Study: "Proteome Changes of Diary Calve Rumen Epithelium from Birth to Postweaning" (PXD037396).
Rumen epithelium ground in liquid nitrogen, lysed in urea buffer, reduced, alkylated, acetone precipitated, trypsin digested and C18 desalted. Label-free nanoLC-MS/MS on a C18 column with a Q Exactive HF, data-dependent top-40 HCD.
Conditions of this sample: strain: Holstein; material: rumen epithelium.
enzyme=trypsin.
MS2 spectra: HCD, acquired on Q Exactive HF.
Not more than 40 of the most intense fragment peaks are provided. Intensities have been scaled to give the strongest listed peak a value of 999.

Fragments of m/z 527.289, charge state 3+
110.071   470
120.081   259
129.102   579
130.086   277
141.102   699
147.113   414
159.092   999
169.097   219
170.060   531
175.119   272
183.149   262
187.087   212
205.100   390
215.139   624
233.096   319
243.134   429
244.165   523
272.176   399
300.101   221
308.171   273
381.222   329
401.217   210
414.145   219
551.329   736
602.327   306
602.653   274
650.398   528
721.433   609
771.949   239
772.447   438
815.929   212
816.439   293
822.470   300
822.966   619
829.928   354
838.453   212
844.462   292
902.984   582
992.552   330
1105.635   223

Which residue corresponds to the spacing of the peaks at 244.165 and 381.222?
Between the peaks lies a gap of 137.057, matching histidine (H), for which the residue mass is 137.059.

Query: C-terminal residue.
K = lysine.

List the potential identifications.
IETMLGDVAVAVHPK
Certainty: confident

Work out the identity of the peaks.
| m/z | ion |
|---|---|
| 551.329 | y5 |
| 215.139 | a2 |
| 721.433 | y7 |
| 129.102 | y1-H2O |
| 650.398 | y6 |
| 244.165 | y2 |
| 110.071 | imm H |
| 243.134 | b2 |
| 147.113 | y1 |
| 992.552 | y10 |
| 381.222 | y3 |
| 130.086 | y1-NH3 |
| 308.171 | AVH internal |
| 1105.635 | y11 |

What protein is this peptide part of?
Valine--tRNA ligase (VARS1, E1BLV6), residues 539 to 553.

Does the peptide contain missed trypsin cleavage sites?
None.

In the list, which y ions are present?
y1, y2, y3, y5, y6, y7, y10 and y11.

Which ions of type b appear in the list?
b2.